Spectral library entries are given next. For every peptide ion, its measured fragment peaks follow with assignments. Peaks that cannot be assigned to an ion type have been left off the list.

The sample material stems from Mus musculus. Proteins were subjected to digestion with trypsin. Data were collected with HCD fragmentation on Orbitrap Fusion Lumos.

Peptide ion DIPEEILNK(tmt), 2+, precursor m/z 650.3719
199.1076 31.6 = int. PE-CO
201.1232 22.1 = a2
215.1389 2.9 = int. EI-CO
227.1024 51.7 = int. PE
229.1181 2.3 = b2
230.1700 30.3 = whole tag
231.0974 1.4 = int. EE-CO
241.0819 1.9 = int. EE-H2O
243.1338 2.4 = int. EI
259.0924 7.1 = int. EE
308.1601 1.3 = b3-H2O
326.1708 1.4 = b3
338.1349 1.5 = int. PEE-H2O
354.1660 2.4 = int. EEI-H2O
356.1452 81.9 = int. PEE
372.1767 3.9 = int. EEI
376.2757 32.5 = y1
469.2292 18.4 = int. IPEE
472.3076 1.6 = y2-H2O
473.2920 8.8 = y2-NH3
490.3187 82.5 = y2
536.3140 2.2 = y7++
566.2452 1.4 = b5-H2O
582.3137 2.2 = int. PEEIL
584.2560 4.3 = b5
585.3919 1.4 = y3-H2O
586.3758 4.7 = y3-NH3
603.4026 100.0 = y3
697.3406 1.4 = b6
699.4595 2.1 = y4-NH3
716.4863 42.7 = y4
827.5186 6.6 = y5-H2O
828.5015 3.2 = y5-NH3
845.5284 41.1 = y5
956.5609 5.3 = y6-H2O
957.5465 1.6 = y6-NH3
974.5708 21.6 = y6
1054.5966 1.3 = y7-NH3
1071.6233 13.0 = y7
P(correct): 99%